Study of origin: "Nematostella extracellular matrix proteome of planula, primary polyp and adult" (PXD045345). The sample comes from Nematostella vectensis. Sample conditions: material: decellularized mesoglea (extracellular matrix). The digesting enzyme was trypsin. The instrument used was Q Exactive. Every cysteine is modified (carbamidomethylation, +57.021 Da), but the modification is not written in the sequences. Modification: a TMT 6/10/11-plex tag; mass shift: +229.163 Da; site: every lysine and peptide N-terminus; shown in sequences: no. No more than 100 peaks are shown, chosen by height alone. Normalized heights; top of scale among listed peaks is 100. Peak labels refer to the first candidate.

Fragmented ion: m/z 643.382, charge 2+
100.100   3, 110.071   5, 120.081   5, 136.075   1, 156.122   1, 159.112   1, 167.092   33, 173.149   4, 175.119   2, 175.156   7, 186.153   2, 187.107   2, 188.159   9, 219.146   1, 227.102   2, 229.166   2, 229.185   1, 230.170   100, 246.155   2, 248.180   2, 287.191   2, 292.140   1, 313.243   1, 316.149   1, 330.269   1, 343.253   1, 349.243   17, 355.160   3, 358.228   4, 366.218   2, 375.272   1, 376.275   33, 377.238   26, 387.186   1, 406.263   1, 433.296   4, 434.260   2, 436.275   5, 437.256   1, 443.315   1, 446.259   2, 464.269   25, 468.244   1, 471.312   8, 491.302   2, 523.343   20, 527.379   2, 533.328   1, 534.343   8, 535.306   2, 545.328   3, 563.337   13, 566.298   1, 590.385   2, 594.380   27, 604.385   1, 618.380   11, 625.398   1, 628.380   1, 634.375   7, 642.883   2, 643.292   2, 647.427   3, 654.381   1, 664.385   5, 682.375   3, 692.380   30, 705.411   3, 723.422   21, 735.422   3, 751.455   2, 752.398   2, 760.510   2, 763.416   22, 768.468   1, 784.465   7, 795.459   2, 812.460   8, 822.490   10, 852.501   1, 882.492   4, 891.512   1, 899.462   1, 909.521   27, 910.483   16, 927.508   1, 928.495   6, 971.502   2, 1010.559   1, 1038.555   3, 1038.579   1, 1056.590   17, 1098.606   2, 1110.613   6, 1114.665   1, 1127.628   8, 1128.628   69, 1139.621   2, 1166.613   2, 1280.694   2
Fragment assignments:
376.275  y1 +K
523.343  y2 +F
594.380  y3 +A
723.422  y4 +E
822.490  y5 +V
909.521  y6 +S
377.238  b1 +F
464.269  b2 +S
563.337  b3 +V
692.380  b4 +E
763.416  b5 +A
910.483  b6 +F
705.411  y4-H2O
891.512  y6-H2O
446.259  b2-H2O
545.328  b3-H2O
349.243  a1
436.275  a2
664.385  a4
735.422  a5
882.492  a6
634.375  parent-H2O^2
159.112  int SV-CO
187.107  int SV
316.149  int SVE
387.186  int SVEA
120.081  imm. F
230.170  cleaved tag
Hits:
* FSVEAFK	0.99
Formula: C56[13C]8H98N10[15N]2O15; Explained intensity: 59%; Bonds covered: 6 of 6; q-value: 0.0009; Protein match: ZP domain-containing protein (NEMVEDRAFT_v1g245220, A7SGZ7); Organism: Nematostella vectensis; Order not fixed by the main ion series: none